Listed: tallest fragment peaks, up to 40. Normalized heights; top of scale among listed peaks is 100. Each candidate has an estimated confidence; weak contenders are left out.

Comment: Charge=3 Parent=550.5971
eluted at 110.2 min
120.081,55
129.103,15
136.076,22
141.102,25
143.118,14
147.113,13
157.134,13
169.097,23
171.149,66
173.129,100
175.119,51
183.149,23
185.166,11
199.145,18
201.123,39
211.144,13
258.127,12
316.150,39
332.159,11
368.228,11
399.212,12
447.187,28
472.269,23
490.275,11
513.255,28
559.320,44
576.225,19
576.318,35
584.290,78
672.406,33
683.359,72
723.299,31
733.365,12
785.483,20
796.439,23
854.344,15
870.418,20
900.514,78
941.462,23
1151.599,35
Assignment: PAYDEFMIVANSHR [99%]
Chemical formula: C73H108N20O22S; Error: +1.6 ppm; Matched intensity: 41%; Bond coverage: 11 of 13; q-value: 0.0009; Protein's organism: Caenorhabditis elegans; Neutral mass: 1648.769 Da; Order taken from the database: P1-A2, S12-H13
Explained peaks:
120.081 imm F
136.076 imm Y
141.102 a2
169.097 b2
175.119 y1
332.159 b3
399.212 y3
447.187 b4
513.255 y4
576.225 b5
584.290 y5
683.359 y6
723.299 b6
796.439 y7
854.344 b7

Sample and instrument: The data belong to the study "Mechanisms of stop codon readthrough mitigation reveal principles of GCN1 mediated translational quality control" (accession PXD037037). Species in the dataset: Caenorhabditis elegans and Homo sapiens. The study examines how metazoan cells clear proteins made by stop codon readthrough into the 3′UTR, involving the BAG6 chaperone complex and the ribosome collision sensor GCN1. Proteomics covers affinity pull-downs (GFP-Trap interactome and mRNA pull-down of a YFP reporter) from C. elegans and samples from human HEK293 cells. Proteins were cut into peptides with trypsin. Measured on Q Exactive HF (HCD).